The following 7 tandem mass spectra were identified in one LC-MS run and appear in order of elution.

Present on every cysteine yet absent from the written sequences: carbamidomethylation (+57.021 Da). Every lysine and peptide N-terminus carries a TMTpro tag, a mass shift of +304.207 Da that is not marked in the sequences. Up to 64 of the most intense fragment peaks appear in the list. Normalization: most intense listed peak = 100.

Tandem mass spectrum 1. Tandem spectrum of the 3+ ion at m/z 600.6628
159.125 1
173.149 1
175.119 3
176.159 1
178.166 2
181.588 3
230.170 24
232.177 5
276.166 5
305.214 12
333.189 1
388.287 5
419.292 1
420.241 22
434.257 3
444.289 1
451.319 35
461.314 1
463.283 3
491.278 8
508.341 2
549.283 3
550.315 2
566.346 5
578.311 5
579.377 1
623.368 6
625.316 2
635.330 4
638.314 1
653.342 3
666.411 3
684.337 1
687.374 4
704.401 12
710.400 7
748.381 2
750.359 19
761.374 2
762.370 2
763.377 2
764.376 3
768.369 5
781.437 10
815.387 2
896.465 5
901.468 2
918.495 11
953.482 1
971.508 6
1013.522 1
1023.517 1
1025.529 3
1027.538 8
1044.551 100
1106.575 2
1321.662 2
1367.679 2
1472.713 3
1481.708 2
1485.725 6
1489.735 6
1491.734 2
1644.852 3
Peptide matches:
1) RQDVDSESQK [0.99]
Formula: C62[13C]14H128N18[15N]4O27
Explained intensity: 20%
Bond coverage: 6 of 9
Observed mass: 1798.967 Da
Annotated peaks:
159.125 1 ?
173.149 1 ?
175.119 3 ?
176.159 1 ?
178.166 2 ?
181.588 3 ?
230.170 24 ?
232.177 5 ?
276.166 5 ?
305.214 12 intact tag
333.189 1 ?
388.287 5 ?
419.292 1 ?
420.241 22 ?
434.257 3 ?
444.289 1 ?
451.319 35 y1
461.314 1 b1
463.283 3 ?
491.278 8 ?
508.341 2 ?
549.283 3 ?
550.315 2 ?
566.346 5 ?
578.311 5 ?
579.377 1 y2
623.368 6 ?
625.316 2 ?
635.330 4 ?
638.314 1 ?
653.342 3 ?
666.411 3 y3
684.337 1 ?
687.374 4 b3-NH3
704.401 12 b3
710.400 7 ?
748.381 2 ?
750.359 19 ?
761.374 2 ?
762.370 2 ?
763.377 2 ?
764.376 3 ?
768.369 5 ?
781.437 10 ?
815.387 2 ?
896.465 5 ?
901.468 2 b5-NH3
918.495 11 b5
953.482 1 ?
971.508 6 ?
1013.522 1 ?
1023.517 1 ?
1025.529 3 ?
1027.538 8 ?
1044.551 100 ?
1106.575 2 ?
1321.662 2 y9-H2O
1367.679 2 ?
1472.713 3 ?
1481.708 2 ?
1485.725 6 ?
1489.735 6 ?
1491.734 2 ?
1644.852 3 ?

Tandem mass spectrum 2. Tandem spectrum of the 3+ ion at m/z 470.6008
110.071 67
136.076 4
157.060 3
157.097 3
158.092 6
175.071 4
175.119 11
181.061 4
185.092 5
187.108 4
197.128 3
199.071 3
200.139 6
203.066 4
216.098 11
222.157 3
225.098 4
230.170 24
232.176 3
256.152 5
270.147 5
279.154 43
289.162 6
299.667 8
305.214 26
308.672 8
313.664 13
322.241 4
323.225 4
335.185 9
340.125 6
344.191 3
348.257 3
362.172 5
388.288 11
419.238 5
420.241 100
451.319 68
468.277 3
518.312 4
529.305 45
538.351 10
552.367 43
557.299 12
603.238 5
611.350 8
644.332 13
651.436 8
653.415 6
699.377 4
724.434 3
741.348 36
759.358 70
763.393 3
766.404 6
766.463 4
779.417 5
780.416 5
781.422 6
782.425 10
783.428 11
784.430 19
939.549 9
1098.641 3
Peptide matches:
1) DHSDVTK [0.99]
Formula: C48[13C]14H102N12[15N]4O20
Explained intensity: 67%
Bond coverage: 6 of 6
Observed mass: 1408.781 Da
Annotated peaks:
110.071 67 immonium H
136.076 4 ?
157.060 3 ?
157.097 3 ?
158.092 6 ?
175.071 4 internal SD-CO
175.119 11 ?
181.061 4 ?
185.092 5 ?
187.108 4 ?
197.128 3 ?
199.071 3 ?
200.139 6 ?
203.066 4 internal SD
216.098 11 ?
222.157 3 ?
225.098 4 internal HS
230.170 24 ?
232.176 3 ?
256.152 5 ?
270.147 5 b2-H2O^2
279.154 43 b2^2
289.162 6 ?
299.667 8 ?
305.214 26 intact tag
308.672 8 ?
313.664 13 b3-H2O^2
322.241 4 ?
323.225 4 ?
335.185 9 ?
340.125 6 internal HSD
344.191 3 ?
348.257 3 ?
362.172 5 ?
388.288 11 ?
419.238 5 ?
420.241 100 b1
451.319 68 y1
468.277 3 ?
518.312 4 ?
529.305 45 a2
538.351 10 ?
552.367 43 y2
557.299 12 b2
603.238 5 ?
611.350 8 ?
644.332 13 b3
651.436 8 y3
653.415 6 ?
699.377 4 ?
724.434 3 ?
741.348 36 b4-H2O
759.358 70 b4
763.393 3 ?
766.404 6 ?
766.463 4 y4
779.417 5 ?
780.416 5 ?
781.422 6 ?
782.425 10 ?
783.428 11 ?
784.430 19 ?
939.549 9 ?
1098.641 3 ?

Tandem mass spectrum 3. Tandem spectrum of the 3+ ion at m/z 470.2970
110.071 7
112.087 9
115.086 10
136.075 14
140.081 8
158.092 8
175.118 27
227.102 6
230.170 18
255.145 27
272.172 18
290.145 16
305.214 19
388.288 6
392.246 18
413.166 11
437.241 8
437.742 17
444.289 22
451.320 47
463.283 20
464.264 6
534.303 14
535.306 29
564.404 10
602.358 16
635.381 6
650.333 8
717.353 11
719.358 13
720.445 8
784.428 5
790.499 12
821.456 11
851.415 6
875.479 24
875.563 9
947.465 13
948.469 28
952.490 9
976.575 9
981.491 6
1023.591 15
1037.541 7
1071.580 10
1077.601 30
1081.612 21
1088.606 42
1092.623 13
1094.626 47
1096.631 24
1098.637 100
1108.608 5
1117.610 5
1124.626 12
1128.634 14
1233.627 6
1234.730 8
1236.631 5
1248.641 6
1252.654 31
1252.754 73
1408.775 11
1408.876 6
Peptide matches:
1) SARPELK [0.90]
Formula: C50[13C]14H111N13[15N]4O17
Explained intensity: 15%
Bond coverage: 5 of 6
Observed mass: 1407.869 Da
Annotated peaks:
110.071 7 ?
112.087 9 immonium R-NH3
115.086 10 ?
136.075 14 ?
140.081 8 ?
158.092 8 ?
175.118 27 ?
227.102 6 ?
230.170 18 ?
255.145 27 ?
272.172 18 ?
290.145 16 ?
305.214 19 intact tag
388.288 6 ?
392.246 18 b1
413.166 11 ?
437.241 8 ?
437.742 17 ?
444.289 22 ?
451.320 47 y1
463.283 20 b2
464.264 6 ?
534.303 14 ?
535.306 29 ?
564.404 10 y2
602.358 16 b3-NH3
635.381 6 ?
650.333 8 ?
717.353 11 ?
719.358 13 ?
720.445 8 ?
784.428 5 ?
790.499 12 y4
821.456 11 ?
851.415 6 ?
875.479 24 ?
875.563 9 ?
947.465 13 ?
948.469 28 ?
952.490 9 ?
976.575 9 ?
981.491 6 ?
1023.591 15 ?
1037.541 7 ?
1071.580 10 ?
1077.601 30 ?
1081.612 21 ?
1088.606 42 ?
1092.623 13 ?
1094.626 47 ?
1096.631 24 ?
1098.637 100 ?
1108.608 5 ?
1117.610 5 ?
1124.626 12 ?
1128.634 14 ?
1233.627 6 ?
1234.730 8 ?
1236.631 5 ?
1248.641 6 ?
1252.654 31 ?
1252.754 73 ?
1408.775 11 ?
1408.876 6 precursor

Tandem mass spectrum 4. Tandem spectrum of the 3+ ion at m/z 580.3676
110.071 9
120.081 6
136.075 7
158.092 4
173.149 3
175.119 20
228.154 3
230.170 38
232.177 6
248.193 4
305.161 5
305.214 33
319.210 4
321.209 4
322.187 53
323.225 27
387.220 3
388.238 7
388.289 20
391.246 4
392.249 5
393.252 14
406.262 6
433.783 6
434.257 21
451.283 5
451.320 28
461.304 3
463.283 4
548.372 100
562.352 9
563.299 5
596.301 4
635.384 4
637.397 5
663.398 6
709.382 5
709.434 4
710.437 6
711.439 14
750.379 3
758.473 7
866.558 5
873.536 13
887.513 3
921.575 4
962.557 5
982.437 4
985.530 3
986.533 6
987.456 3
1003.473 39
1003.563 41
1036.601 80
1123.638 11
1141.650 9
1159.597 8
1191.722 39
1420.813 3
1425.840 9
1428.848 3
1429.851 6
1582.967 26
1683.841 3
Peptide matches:
1) EKPLDPK [0.99]
Formula: C61[13C]21H138N12[15N]6O21
Explained intensity: 31%
Bond coverage: 5 of 6
Observed mass: 1738.081 Da
Annotated peaks:
110.071 9 ?
120.081 6 ?
136.075 7 ?
158.092 4 ?
173.149 3 ?
175.119 20 ?
228.154 3 ?
230.170 38 ?
232.177 6 ?
248.193 4 ?
305.161 5 ?
305.214 33 intact tag
319.210 4 ?
321.209 4 ?
322.187 53 ?
323.225 27 ?
387.220 3 ?
388.238 7 ?
388.289 20 ?
391.246 4 ?
392.249 5 ?
393.252 14 ?
406.262 6 a1
433.783 6 b2^2
434.257 21 b1
451.283 5 ?
451.320 28 y1
461.304 3 ?
463.283 4 ?
548.372 100 y2
562.352 9 ?
563.299 5 ?
596.301 4 ?
635.384 4 ?
637.397 5 ?
663.398 6 y3
709.382 5 ?
709.434 4 ?
710.437 6 ?
711.439 14 ?
750.379 3 ?
758.473 7 y4-H2O
866.558 5 b2
873.536 13 y5
887.513 3 ?
921.575 4 ?
962.557 5 ?
982.437 4 ?
985.530 3 ?
986.533 6 ?
987.456 3 ?
1003.473 39 ?
1003.563 41 ?
1036.601 80 ?
1123.638 11 ?
1141.650 9 ?
1159.597 8 ?
1191.722 39 b5
1420.813 3 ?
1425.840 9 ?
1428.848 3 ?
1429.851 6 ?
1582.967 26 ?
1683.841 3 ?

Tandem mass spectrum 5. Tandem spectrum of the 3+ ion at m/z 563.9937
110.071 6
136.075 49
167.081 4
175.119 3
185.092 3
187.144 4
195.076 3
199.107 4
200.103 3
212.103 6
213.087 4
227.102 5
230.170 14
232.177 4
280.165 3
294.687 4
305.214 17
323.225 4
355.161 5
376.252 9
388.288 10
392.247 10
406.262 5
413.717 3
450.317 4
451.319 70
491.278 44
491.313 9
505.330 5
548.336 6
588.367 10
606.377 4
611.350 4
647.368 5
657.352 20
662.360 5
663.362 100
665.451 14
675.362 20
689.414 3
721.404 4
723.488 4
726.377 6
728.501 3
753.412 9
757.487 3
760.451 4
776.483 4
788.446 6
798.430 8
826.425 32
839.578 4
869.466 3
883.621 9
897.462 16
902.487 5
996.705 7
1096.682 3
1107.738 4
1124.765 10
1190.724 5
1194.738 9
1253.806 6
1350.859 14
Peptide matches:
1) SVGDYAQTLK [0.99]
Formula: C63[13C]14H126N14[15N]4O23
Explained intensity: 50%
Bond coverage: 8 of 9
Observed mass: 1688.959 Da
Annotated peaks:
110.071 6 ?
136.075 49 immonium Y
167.081 4 ?
175.119 3 ?
185.092 3 ?
187.144 4 ?
195.076 3 ?
199.107 4 ?
200.103 3 internal AQ
212.103 6 ?
213.087 4 ?
227.102 5 ?
230.170 14 ?
232.177 4 ?
280.165 3 ?
294.687 4 ?
305.214 17 intact tag
323.225 4 ?
355.161 5 ?
376.252 9 ?
388.288 10 ?
392.247 10 b1
406.262 5 ?
413.717 3 ?
450.317 4 ?
451.319 70 y1
491.278 44 ?
491.313 9 b2
505.330 5 ?
548.336 6 b3
588.367 10 ?
606.377 4 ?
611.350 4 ?
647.368 5 ?
657.352 20 ?
662.360 5 ?
663.362 100 b4
665.451 14 y3
675.362 20 ?
689.414 3 ?
721.404 4 ?
723.488 4 ?
726.377 6 ?
728.501 3 ?
753.412 9 ?
757.487 3 ?
760.451 4 ?
776.483 4 y4-NH3
788.446 6 ?
798.430 8 a5
826.425 32 b5
839.578 4 ?
869.466 3 a6
883.621 9 ?
897.462 16 b6
902.487 5 ?
996.705 7 ?
1096.682 3 ?
1107.738 4 ?
1124.765 10 ?
1190.724 5 ?
1194.738 9 ?
1253.806 6 ?
1350.859 14 ?

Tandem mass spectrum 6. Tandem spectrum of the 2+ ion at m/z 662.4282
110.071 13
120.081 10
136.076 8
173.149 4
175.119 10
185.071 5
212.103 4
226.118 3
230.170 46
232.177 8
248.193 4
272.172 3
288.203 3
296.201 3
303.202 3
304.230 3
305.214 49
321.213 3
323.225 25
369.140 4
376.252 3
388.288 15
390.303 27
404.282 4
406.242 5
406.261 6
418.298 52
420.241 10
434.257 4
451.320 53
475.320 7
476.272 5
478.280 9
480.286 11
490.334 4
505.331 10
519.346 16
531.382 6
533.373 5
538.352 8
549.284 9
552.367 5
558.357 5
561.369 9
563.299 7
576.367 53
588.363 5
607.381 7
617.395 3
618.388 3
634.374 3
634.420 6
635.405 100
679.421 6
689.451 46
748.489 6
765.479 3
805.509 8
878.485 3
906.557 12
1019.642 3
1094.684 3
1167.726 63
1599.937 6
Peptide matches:
1) LTGLPSK [0.99]
Formula: C48[13C]14H108N10[15N]4O16
Explained intensity: 52%
Bond coverage: 6 of 6
Observed mass: 1322.842 Da
Annotated peaks:
110.071 13 ?
120.081 10 ?
136.076 8 ?
173.149 4 ?
175.119 10 ?
185.071 5 ?
212.103 4 ?
226.118 3 ?
230.170 46 ?
232.177 8 ?
248.193 4 ?
272.172 3 ?
288.203 3 ?
296.201 3 ?
303.202 3 ?
304.230 3 ?
305.214 49 intact tag
321.213 3 ?
323.225 25 ?
369.140 4 ?
376.252 3 ?
388.288 15 ?
390.303 27 a1
404.282 4 ?
406.242 5 ?
406.261 6 ?
418.298 52 b1
420.241 10 ?
434.257 4 ?
451.320 53 y1
475.320 7 ?
476.272 5 ?
478.280 9 ?
480.286 11 ?
490.334 4 ?
505.331 10 ?
519.346 16 b2
531.382 6 ?
533.373 5 ?
538.352 8 y2
549.284 9 ?
552.367 5 ?
558.357 5 b3-H2O
561.369 9 ?
563.299 7 ?
576.367 53 b3
588.363 5 ?
607.381 7 ?
617.395 3 y3-H2O
618.388 3 ?
634.374 3 ?
634.420 6 ?
635.405 100 y3
679.421 6 ?
689.451 46 b4
748.489 6 y4
765.479 3 ?
805.509 8 y5
878.485 3 ?
906.557 12 y6
1019.642 3 ?
1094.684 3 ?
1167.726 63 ?
1599.937 6 ?

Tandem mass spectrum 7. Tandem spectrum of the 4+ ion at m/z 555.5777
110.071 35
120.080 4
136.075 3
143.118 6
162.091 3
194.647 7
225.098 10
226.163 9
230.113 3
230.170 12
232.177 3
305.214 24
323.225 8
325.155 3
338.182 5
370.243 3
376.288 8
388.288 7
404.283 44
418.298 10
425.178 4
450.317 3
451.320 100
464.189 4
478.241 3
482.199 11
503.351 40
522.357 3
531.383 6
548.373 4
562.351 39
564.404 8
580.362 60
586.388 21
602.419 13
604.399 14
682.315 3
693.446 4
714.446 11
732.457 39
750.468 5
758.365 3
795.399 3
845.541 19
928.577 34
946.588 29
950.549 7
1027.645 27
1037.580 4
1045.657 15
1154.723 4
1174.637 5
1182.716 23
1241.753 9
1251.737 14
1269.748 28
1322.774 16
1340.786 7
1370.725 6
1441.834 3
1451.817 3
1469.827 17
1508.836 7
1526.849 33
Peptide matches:
1) VVTQITVHSAEGLEK [0.99]
Formula: C86[13C]14H169N21[15N]4O30
Explained intensity: 85%
Bond coverage: 14 of 14
Observed mass: 2218.282 Da
Annotated peaks:
110.071 35 immonium H
120.080 4 ?
136.075 3 ?
143.118 6 ?
162.091 3 ?
194.647 7 ?
225.098 10 internal HS
226.163 9 y1^2
230.113 3 internal TQ
230.170 12 ?
232.177 3 ?
305.214 24 intact tag
323.225 8 ?
325.155 3 ?
338.182 5 internal TVH
370.243 3 ?
376.288 8 a1
388.288 7 ?
404.283 44 b1
418.298 10 ?
425.178 4 internal HSAE
450.317 3 ?
451.320 100 y1
464.189 4 ?
478.241 3 ?
482.199 11 ?
503.351 40 b2
522.357 3 ?
531.383 6 ?
548.373 4 ?
562.351 39 y2-H2O
564.404 8 ?
580.362 60 y2
586.388 21 b3-H2O
602.419 13 ?
604.399 14 b3
682.315 3 ?
693.446 4 y3
714.446 11 b4-H2O
732.457 39 b4
750.468 5 y4
758.365 3 ?
795.399 3 ?
845.541 19 b5
928.577 34 b6-H2O
946.588 29 b6
950.549 7 y6
1027.645 27 b7-H2O
1037.580 4 y7
1045.657 15 b7
1154.723 4 a8
1174.637 5 y8
1182.716 23 b8
1241.753 9 a9
1251.737 14 b9-H2O
1269.748 28 b9
1322.774 16 b10-H2O
1340.786 7 b10
1370.725 6 ?
1441.834 3 a11
1451.817 3 b11-H2O
1469.827 17 b11
1508.836 7 b12-H2O
1526.849 33 b12

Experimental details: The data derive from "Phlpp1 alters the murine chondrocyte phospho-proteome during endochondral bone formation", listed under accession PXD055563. The specimen is from Mus musculus. Recorded for this sample: material: chondrocytes; extract: total protein (unenriched); fraction: 07. Proteins were subjected to digestion with trypsin. The instrument in this experiment was Orbitrap Fusion Lumos.